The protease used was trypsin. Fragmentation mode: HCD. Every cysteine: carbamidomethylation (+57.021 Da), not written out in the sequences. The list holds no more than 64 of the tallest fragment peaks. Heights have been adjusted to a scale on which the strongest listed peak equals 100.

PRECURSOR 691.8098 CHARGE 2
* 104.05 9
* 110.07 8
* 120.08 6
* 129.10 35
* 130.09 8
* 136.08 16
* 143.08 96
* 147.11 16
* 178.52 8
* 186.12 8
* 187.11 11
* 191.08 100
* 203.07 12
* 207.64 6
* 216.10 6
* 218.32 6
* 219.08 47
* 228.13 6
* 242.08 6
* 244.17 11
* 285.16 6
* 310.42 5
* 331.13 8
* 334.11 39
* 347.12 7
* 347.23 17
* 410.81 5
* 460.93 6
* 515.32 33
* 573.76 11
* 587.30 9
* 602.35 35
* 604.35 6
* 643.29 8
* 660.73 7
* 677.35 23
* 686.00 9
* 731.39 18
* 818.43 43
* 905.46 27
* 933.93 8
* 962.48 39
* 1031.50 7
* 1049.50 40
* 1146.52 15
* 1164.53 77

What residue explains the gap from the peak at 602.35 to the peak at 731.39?
The spacing comes out at 129.04. That corresponds to glutamate (E), residue mass 129.04.

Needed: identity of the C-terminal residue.
Residue: lysine (K).

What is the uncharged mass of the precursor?
Take the m/z, subtract 1.00728, multiply what remains by 2, and you get 1381.605 Da.

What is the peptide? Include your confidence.
SMDSGSSESPASLK [confident]

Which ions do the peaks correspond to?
[(191.08, "a(2)"), (1164.53, "y(12)"), (219.08, "b(2)"), (818.43, "y(8)"), (1049.50, "y(11)"), (334.11, "b(3)"), (962.48, "y(10)"), (602.35, "y(6)"), (129.10, "y(1)-H2O"), (515.32, "y(5)"), (905.46, "y(9)"), (731.39, "y(7)"), (347.23, "y(3)"), (147.11, "y(1)"), (1146.52, "y(12)-H2O"), (203.07, "internal-DS"), (573.76, "y(12)-H2O(2+)"), (104.05, "immonium M"), (130.09, "y(1)-NH3"), (1031.50, "y(11)-H2O"), (347.12, "internal-DSGS")]

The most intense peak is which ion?
The peak at m/z 191.08 is assigned to a(2), which represents the first 2 residues (SM), charge 1+, minus CO.

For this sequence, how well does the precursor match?
Theoretical m/z 691.8088; mass error +1.4 ppm.

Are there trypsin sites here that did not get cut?
It has none.

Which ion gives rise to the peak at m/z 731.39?
The peak at m/z 731.39 belongs to y(7), i.e. the last 7 residues (ESPASLK), charge 1+.